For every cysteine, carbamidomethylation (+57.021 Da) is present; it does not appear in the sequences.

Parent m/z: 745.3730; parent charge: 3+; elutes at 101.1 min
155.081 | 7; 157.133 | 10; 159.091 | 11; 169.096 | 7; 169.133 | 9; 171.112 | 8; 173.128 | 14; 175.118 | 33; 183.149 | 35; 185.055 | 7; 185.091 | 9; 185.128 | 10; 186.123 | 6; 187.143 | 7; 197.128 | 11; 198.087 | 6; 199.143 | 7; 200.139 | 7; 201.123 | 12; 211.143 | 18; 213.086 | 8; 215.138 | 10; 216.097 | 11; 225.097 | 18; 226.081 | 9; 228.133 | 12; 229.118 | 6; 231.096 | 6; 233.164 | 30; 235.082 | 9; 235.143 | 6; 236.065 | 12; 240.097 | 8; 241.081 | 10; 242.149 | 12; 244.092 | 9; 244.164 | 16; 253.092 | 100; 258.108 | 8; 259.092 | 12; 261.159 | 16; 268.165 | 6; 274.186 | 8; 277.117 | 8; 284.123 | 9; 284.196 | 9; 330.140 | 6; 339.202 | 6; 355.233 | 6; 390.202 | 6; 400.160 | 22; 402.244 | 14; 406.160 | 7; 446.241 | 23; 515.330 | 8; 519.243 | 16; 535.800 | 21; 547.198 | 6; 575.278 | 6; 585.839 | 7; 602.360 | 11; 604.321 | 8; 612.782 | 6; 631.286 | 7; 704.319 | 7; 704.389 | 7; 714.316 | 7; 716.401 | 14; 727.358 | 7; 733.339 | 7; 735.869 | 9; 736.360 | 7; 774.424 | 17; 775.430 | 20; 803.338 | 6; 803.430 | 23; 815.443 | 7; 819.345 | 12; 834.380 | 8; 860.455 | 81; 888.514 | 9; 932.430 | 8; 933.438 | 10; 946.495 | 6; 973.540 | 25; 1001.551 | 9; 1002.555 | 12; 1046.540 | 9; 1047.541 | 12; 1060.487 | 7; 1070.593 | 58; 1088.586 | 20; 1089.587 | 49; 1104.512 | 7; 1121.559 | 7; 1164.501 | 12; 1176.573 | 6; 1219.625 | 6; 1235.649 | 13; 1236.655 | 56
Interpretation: IFEEVDSTNEPLGSNSIQVR, confident
Modifications: none | Molecular formula: C95H152N26O36 | Calculated mass: 2233.0863 Da | Error: +4.9 ppm | From protein: Immunoglobulin (CD79A) binding protein 1 (IGBP1C, A0A671VTM0) | Location: 33-52 | Measured neutral mass: 2233.097 Da | Residues the ladder does not order: I1-F2, V5-D6, S7-E10
Marked peaks:
175.118	y1
233.164	a2
261.159	b2
268.165	int. PLG
274.186	y2
390.202	b3
402.244	y3
406.160	int. FEE
515.330	y4
519.243	b4
535.800	y10++
602.360	y5
716.401	y6
733.339	b6
803.430	y7
860.455	y8
973.540	y9
1070.593	y10
1164.501	b10
Further peaks fit a co-eluting peptide: DHFSNLAVNAIMR (2+, m/z 744.38): b2 253.092, b3 400.160, y5 604.321, b6 714.316, y7 774.424, y9 1001.551, y10 1088.586, y11 1235.649

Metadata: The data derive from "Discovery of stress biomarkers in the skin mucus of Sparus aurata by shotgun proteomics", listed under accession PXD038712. Species sampled: Sparus aurata. Experimental condition: material: skin mucus; treatment: hypoxia. Proteolysis: trypsin. The measurements were made on Q Exactive.